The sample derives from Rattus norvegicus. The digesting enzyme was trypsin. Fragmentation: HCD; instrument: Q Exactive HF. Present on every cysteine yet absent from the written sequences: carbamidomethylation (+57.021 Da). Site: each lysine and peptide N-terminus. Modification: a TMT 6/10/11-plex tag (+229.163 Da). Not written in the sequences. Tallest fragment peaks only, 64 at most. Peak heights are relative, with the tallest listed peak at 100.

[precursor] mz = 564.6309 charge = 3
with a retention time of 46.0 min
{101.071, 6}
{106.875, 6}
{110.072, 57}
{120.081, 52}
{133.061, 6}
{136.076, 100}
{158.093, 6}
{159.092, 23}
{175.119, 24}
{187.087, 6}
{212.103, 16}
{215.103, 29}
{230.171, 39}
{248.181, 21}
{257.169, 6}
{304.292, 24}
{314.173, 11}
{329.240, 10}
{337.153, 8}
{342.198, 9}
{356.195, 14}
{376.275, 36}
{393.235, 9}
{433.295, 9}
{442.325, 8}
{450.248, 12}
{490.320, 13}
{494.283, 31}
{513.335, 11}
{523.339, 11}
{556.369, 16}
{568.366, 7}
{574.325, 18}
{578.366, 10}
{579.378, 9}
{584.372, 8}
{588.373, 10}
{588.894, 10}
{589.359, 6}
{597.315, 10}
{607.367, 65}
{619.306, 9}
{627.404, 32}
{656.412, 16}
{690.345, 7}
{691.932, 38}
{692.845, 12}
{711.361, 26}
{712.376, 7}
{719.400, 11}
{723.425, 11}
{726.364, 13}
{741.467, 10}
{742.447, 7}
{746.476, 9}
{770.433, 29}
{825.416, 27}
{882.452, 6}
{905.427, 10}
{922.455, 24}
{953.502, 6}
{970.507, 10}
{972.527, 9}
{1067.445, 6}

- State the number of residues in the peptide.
  The peptide has 11 residues.

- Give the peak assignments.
  y1 +R at 175.12 | y3 +QF at 450.25 | y4 +F at 597.32 | y5 +N at 711.36 | y7 +PN at 922.46 | b1 +Y at 393.24 | b2 +T at 494.28 | b3 +L at 607.37 | b4 +Y at 770.43 | y1-NH3 at 158.09 | y7-NH3 at 905.43 | b3-H2O at 589.36 | a3 at 579.38 | imm Q at 101.07 | imm F at 120.08 | imm Y at 136.08 | tag ion at 230.17

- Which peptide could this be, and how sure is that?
  YTLYPNNFQFR (99%)

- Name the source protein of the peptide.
  Beta-hexosaminidase subunit alpha (Hexa, Q641X3), residues 37 to 47.